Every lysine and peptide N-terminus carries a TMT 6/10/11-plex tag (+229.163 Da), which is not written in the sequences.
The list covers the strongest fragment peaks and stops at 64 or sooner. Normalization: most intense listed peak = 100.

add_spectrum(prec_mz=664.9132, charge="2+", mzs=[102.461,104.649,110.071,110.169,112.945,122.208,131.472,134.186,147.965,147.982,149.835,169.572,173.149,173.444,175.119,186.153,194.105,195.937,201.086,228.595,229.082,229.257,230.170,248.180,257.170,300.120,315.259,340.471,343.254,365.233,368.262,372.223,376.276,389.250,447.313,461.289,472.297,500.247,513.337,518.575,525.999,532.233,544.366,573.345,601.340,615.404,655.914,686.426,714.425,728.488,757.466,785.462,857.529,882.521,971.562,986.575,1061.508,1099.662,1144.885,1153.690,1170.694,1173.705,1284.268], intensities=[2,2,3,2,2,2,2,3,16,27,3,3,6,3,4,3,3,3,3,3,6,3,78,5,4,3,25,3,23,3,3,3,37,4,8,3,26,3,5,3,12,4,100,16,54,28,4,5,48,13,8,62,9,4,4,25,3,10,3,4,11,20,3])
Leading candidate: IEELAPAK, 0.99
Formula: C55[13C]8H107N11[15N]2O17 | Monoisotopic mass: 1327.8117 Da | Intensity explained: 72% | Bond coverage: 7 of 7 | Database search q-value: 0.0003
Fragment ions: y1 376.276, y2 447.313, y3 544.366, y4 615.404, y5 728.488, y6 857.529, y7 986.575, b1 343.254, b2 472.297, b3 601.340, b4 714.425, b5 785.462, b6 882.521, a1 315.259, a3 573.345, a4 686.426, a5 757.466, precursor-18^2 655.914, intact tag 230.170

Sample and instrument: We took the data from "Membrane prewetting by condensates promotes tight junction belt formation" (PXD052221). The sample was taken from Canis lupus familiaris. Sample details: strain: MDCK-II. The proteins underwent trypsin digestion. The instrument was Orbitrap Fusion Lumos.